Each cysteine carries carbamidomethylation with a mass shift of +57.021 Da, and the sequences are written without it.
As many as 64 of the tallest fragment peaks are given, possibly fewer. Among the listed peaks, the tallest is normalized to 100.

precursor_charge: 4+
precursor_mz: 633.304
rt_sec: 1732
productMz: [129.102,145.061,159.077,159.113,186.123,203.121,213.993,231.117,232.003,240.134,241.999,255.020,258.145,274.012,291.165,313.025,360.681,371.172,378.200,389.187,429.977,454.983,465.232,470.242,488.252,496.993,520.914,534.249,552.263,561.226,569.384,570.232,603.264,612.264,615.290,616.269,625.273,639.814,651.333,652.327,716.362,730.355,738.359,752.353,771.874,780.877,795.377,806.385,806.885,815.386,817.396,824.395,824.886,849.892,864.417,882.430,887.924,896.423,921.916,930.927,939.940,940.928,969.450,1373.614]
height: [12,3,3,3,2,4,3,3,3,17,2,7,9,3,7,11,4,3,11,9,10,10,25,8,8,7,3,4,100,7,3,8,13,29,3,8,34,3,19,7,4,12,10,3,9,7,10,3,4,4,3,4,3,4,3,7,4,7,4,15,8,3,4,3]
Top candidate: GTVMVGKPSSHSQYTSSGSVSSSGSK picked at isotope +1
How sure: 90%
PTMs: none | Protein's organism: Homo sapiens | Precursor neutral mass: 2529.187 Da (M+1 peak) | Residues the ladder does not order: G1-T2, G6-Y14, G24-K26
Fragment annotation: 129.10 [y1-H2O] | 145.06 [SG internal] | 159.08 [b2] | 186.12 [GK internal] | 203.12 [VM-CO internal] | 231.12 [VM internal] | 240.13 [b3-H2O] | 258.15 [b3] | 291.17 [y3] | 360.68 [y8-H2O^2+] | 371.17 [b4-H2O] | 378.20 [y4] | 389.19 [b4] | 465.23 [y5] | 470.24 [b5-H2O] | 488.25 [b5] | 520.91 [b15^3+] | 534.25 [y6-H2O] | 552.26 [y6] | 639.81 [b13-H2O^2+] | 651.33 [y7] | 730.36 [b14^2+] | 738.36 [y8] | 771.87 [b15-H2O^2+] | 780.88 [b15^2+] | 795.38 [y9] | 815.39 [b16-H2O^2+] | 824.40 [b16^2+] | 864.42 [y10-H2O] | 882.43 [y10] | 896.42 [b18^2+] | 930.93 [b19-H2O^2+] | 939.94 [b19^2+] | 969.45 [y11]

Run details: Species of origin: Homo sapiens. The enzyme used for digestion was trypsin. How were the ions fragmented? By HCD.